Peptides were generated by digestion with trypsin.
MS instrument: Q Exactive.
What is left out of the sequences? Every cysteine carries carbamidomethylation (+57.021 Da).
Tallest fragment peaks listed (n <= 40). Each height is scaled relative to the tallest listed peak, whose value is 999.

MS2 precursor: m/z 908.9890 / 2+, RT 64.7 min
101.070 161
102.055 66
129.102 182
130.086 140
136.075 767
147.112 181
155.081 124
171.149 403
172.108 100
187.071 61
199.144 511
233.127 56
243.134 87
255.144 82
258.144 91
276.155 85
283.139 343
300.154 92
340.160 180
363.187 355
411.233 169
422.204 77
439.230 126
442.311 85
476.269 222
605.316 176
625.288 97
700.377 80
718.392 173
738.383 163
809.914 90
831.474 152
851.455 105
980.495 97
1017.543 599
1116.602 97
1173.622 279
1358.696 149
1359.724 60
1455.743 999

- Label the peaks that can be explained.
  y1 +K = 147.112; y2 +E = 276.155; y3 +S = 363.187; y4 +I = 476.269; y5 +E = 605.316; y6 +I = 718.392; y7 +I = 831.474; y9 +GE = 1017.543; y10 +V = 1116.602; y11 +G = 1173.622; y13 +GQ = 1358.696; y14 +P = 1455.743; y15 2+ +Y = 809.914; b2 +VV = 199.144; y1-H2O = 129.102; y1-NH3 = 130.086; y2-H2O = 258.144; y6-H2O = 700.377; a2 = 171.149; int PG = 155.081; int GE = 187.071; int EI = 243.134; int PGQ = 283.139; int GEI = 300.154; int PGQG = 340.160; int PGQGV = 439.230; imm Q = 101.070; imm E = 102.055; imm Y = 136.075

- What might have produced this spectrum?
  VVYPGQGVGEIIEISEK (near certain, 99%)

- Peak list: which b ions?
  b2.